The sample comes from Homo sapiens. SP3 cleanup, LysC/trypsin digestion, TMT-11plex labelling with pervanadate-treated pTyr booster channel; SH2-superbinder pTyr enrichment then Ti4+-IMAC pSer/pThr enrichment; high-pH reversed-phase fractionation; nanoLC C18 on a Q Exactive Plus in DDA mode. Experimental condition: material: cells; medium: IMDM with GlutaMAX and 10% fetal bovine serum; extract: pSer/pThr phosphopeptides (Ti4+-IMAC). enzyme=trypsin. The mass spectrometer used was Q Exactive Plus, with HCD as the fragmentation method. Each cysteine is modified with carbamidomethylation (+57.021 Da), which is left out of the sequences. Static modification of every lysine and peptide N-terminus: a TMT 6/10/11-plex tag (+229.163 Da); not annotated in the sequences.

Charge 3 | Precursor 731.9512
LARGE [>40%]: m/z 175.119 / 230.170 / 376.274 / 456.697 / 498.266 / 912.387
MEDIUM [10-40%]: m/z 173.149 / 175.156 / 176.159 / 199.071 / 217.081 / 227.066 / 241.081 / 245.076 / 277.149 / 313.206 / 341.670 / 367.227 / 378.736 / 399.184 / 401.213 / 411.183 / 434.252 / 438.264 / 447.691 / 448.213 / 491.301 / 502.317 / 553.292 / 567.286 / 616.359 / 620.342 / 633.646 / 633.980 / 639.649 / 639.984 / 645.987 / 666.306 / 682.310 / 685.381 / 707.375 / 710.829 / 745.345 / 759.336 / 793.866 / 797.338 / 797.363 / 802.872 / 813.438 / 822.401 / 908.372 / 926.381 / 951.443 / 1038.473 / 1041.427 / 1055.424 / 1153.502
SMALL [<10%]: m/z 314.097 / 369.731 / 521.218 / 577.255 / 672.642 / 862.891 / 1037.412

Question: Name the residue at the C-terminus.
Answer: Arginine, i.e. R.

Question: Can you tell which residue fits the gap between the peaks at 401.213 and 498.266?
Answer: Observed difference: 97.053. Matching residue: proline (P). Residue mass: 97.053.

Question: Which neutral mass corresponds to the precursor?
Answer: Take the m/z, subtract 1.00728, multiply what remains by 3, and you get 2192.832 Da.

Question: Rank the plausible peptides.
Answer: HADEDDEEEDDS[Phospho]PPER (prob. 99%)

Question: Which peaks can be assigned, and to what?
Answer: 175.12 [y1]; 217.08 [int DE-CO]; 227.07 [int DE-H2O]; 230.17 [intact tag]; 245.08 [int DE]; 277.15 [b3²⁺]; 341.67 [b4²⁺]; 367.23 [b1]; 399.18 [b5²⁺]; 401.21 [y3]; 438.26 [b2]; 447.69 [b6-H2O²⁺]; 456.70 [b6²⁺]; 498.27 [y4]; 521.22 [b7²⁺]; 553.29 [b3]; 567.29 [y5-H3PO4]; 682.31 [y6-H3PO4]; 797.34 [y7-H3PO4]; 797.36 [b5]; 912.39 [b6]; 926.38 [y8-H3PO4]; 1041.43 [b7]; 1055.42 [y9-H3PO4]

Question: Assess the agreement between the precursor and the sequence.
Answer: Expected m/z 731.9480; deviation +4.4 ppm.

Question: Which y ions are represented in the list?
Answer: y1, y3 and y4.

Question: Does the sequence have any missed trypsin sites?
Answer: There are none.